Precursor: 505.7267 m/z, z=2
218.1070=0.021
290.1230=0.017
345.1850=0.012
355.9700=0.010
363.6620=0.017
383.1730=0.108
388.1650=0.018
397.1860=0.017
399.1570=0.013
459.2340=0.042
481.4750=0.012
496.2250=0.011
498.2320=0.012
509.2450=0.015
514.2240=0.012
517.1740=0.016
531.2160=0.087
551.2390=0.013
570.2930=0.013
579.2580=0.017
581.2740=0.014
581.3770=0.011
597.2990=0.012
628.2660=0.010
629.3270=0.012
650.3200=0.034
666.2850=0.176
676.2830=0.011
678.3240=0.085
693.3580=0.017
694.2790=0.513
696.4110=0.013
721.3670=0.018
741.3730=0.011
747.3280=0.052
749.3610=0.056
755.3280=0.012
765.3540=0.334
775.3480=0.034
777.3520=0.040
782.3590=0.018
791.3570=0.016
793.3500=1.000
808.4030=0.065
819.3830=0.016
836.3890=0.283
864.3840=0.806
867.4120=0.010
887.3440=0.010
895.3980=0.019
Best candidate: DSGRDYVAQ (firm)
Modifications: none
Elemental formula: C41H63N13O17
Calculated monoisotopic mass: 1009.4465 Da
Precursor error: -7.6 ppm
Share of listed intensity explained: 78%
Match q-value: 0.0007
Termini: one end was not made by the enzyme
Matched peaks:
218.1070=0.021 none
290.1230=0.017 none
345.1850=0.012 none
355.9700=0.010 none
363.6620=0.017 none
383.1730=0.108 none
388.1650=0.018 none
397.1860=0.017 none
399.1570=0.013 none
459.2340=0.042 none
481.4750=0.012 none
496.2250=0.011 none
498.2320=0.012 none
509.2450=0.015 none
514.2240=0.012 none
517.1740=0.016 none
531.2160=0.087 b5
551.2390=0.013 none
570.2930=0.013 none
579.2580=0.017 none
581.2740=0.014 none
581.3770=0.011 none
597.2990=0.012 none
628.2660=0.010 none
629.3270=0.012 none
650.3200=0.034 none
666.2850=0.176 a6
676.2830=0.011 none
678.3240=0.085 none
693.3580=0.017 none
694.2790=0.513 b6
696.4110=0.013 none
721.3670=0.018 none
741.3730=0.011 none
747.3280=0.052 none
749.3610=0.056 none
755.3280=0.012 none
765.3540=0.334 a7
775.3480=0.034 none
777.3520=0.040 none
782.3590=0.018 none
791.3570=0.016 none
793.3500=1.000 b7
808.4030=0.065 y7
819.3830=0.016 none
836.3890=0.283 a8
864.3840=0.806 b8
867.4120=0.010 none
887.3440=0.010 none
895.3980=0.019 none

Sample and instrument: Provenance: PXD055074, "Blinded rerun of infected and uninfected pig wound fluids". This one is from Sus scrofa domesticus. Recorded for this sample: material: wound fluid from dressing; time: 24 hours post infection (day 1); extract: endogenous peptides (30 kDa filtrate). The proteins were cleaved with trypsin. The measurements were made on timsTOF HT.